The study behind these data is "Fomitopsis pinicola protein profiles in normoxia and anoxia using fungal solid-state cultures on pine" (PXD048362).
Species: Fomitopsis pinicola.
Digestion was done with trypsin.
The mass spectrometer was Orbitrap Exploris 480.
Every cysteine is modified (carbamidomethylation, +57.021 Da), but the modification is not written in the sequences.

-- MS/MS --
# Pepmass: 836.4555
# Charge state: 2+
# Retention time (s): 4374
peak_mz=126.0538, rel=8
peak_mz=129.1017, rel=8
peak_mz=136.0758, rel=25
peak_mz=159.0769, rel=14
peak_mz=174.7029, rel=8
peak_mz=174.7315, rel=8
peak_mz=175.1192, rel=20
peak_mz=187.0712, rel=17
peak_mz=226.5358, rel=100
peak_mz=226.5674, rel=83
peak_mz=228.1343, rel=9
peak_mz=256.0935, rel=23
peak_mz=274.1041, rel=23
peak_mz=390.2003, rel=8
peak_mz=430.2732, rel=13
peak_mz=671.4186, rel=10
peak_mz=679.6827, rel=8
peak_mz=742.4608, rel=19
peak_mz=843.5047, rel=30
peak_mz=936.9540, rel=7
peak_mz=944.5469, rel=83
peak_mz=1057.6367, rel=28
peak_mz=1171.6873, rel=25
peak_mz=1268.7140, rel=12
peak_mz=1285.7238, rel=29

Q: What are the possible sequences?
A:
1. DASLNNLTTAQIAAIR (very high)

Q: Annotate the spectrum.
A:
  159.0769 a2
  175.1192 y1
  187.0712 b2
  228.1343 internal LN
  256.0935 b3-H2O
  274.1041 b3
  430.2732 y4
  671.4186 y6
  742.4608 y7
  843.5047 y8
  944.5469 y9
  1057.6367 y10
  1171.6873 y11
  1268.7140 y12-NH3
  1285.7238 y12

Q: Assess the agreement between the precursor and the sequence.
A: m/z calculated: 836.4549. Resulting error: +0.8 ppm.